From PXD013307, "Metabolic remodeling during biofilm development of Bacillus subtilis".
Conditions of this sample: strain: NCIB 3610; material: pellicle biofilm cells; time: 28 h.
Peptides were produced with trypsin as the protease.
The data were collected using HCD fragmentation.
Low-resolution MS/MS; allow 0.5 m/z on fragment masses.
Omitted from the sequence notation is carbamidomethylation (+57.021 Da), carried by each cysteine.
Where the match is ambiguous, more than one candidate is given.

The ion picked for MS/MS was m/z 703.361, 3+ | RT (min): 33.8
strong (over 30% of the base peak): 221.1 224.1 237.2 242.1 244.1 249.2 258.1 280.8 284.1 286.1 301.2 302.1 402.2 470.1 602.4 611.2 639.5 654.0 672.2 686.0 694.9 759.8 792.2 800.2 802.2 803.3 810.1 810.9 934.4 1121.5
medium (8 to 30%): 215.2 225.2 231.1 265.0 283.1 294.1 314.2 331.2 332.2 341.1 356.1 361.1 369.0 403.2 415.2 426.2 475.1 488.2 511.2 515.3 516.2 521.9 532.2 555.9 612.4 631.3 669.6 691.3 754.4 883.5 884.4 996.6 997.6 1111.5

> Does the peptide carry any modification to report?
No reportable modification.

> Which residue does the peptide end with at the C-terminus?
Lysine (K)

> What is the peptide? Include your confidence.
KLTFTYDENGHVTSITGPK
P(correct): 0.99

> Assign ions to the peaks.
y8+ 802.2; y3+ 301.2; y2+ 244.1; y17++ 934.4; y14++ 759.8; y4+ 402.2; b11++ 654.0; y6+ 602.4; y15++ 810.1; b2+ 242.1; y8+ isotope 803.3; y9++ 470.1; b6+ 754.4; y10+ 996.6; y11++ 555.9; y3-H2O+ 283.1; y5+ 515.3; b14+++ 532.2; y16++ 883.5

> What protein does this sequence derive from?
tRNA nuclease WapA (wapA, Q07833), residues 1048 to 1066.

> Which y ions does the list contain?
y2, y3, y4, y5, y6, y8, y9, y10, y11, y14, y15, y16 and y17.

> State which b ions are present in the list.
b2, b6, b11 and b14.